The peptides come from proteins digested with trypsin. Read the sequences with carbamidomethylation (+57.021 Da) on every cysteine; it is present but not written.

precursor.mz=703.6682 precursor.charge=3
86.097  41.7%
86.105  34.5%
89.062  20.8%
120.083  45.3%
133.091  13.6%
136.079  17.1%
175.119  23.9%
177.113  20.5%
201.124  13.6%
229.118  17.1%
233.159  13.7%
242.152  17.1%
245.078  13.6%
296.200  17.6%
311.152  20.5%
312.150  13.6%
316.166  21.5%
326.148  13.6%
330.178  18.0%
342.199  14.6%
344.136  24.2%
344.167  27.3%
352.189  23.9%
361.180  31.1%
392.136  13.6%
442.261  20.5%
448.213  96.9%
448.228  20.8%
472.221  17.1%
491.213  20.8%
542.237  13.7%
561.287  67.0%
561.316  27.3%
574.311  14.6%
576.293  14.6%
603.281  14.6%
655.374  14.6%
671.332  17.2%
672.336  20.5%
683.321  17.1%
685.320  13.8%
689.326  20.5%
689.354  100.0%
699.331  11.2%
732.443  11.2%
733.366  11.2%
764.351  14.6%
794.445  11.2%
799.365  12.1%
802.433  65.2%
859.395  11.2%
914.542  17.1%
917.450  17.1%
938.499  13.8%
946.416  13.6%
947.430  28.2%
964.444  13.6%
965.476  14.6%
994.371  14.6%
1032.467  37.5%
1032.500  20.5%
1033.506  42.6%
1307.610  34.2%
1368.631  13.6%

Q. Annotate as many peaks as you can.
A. 175.119 -> y(1) +R, 361.180 -> y(3) +GE, 448.213 -> y(4) +S, 689.354 -> y(6) +QL, 802.433 -> y(7) +L, 1032.500 -> y(9) +DD, 201.124 -> b(2) +LS, 442.261 -> b(4) +LQ, 964.444 -> b(8), 672.336 -> y(6)-NH3, 296.200 -> b(3)-H2O, 799.365 -> b(7)-H2O, 946.416 -> b(8)-H2O, 947.430 -> b(8)-NH3, 491.213 -> internal FLDD, 86.097 -> imm. L/I, 120.083 -> imm. F

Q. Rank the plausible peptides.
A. LSLQMDEFLDDLQLSGER (99%)